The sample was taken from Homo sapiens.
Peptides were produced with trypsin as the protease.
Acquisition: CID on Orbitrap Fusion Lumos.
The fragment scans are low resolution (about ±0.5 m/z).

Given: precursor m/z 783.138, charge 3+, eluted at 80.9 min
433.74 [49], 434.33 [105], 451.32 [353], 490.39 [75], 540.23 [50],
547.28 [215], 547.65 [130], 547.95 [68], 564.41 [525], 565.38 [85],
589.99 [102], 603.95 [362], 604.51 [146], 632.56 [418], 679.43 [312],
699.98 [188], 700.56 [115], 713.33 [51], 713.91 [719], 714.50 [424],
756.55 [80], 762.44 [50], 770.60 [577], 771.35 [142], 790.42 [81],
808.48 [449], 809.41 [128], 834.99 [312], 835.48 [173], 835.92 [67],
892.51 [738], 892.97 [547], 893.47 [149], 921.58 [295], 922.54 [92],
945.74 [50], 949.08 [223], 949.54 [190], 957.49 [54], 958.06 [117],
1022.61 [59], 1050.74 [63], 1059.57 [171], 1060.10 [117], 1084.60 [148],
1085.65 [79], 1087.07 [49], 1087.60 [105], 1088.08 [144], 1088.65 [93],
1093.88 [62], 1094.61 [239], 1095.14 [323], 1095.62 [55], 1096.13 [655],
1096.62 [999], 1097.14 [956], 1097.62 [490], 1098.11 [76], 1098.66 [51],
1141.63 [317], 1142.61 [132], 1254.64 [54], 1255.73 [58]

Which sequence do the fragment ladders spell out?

The precursor appears at m/z 783.138 with charge 3+; its neutral mass is 2346.392 Da.

y series, read from the C-terminus, beginning at water plus a proton (19.018):
y1 451.32: +432.30 = K(+304.21)
y2 564.41: +113.09 = L/I
y3 679.43: +115.02 = D
y4 808.48: +129.05 = E
y5 921.58: +113.10 = L/I
y6 1084.60: +163.02 = Y
y7 1141.63: +57.03 = G
y8 1254.64: +113.01 = L/I
From the end of the y ladder to the whole peptide (MH+): 1092.76 = an unread stretch

These singly charged ions give only part of the sequence: {1092.76}LGYLEDLK(tmtpro). Each L may be isoleucine.

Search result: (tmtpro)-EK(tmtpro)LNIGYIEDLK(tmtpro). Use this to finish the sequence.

(tmtpro)-EK(tmtpro)LN accounts for the 1092.76 gap (calc. 1092.679).
Peptide mass: 2346.398 Da (calculated).

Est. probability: 0.99
Explained peaks: 892.51 (b10++), 713.91 (b7++), 770.60 (b8++), 564.41 (y2), 808.48 (y4), 632.56 (b6++), 603.95 (b5++), 451.32 (y1), 1141.63 (y7), 834.99 (b9++), 679.43 (y3), 921.58 (y5), 949.54 (b11++), 1084.60 (y6), 1142.61 (y7 isotope), 547.65 (b4++), 809.41 (y4 isotope), 958.06 (y11++), 434.33 (b1 or y1-NH3), 922.54 (y5 isotope), 565.38 (y2 isotope), 790.42 (y4-H2O), 1085.65 (y6 isotope), 490.39 (b3++), 1093.88 (b4), 1254.64 (y8), 433.74 (b2++)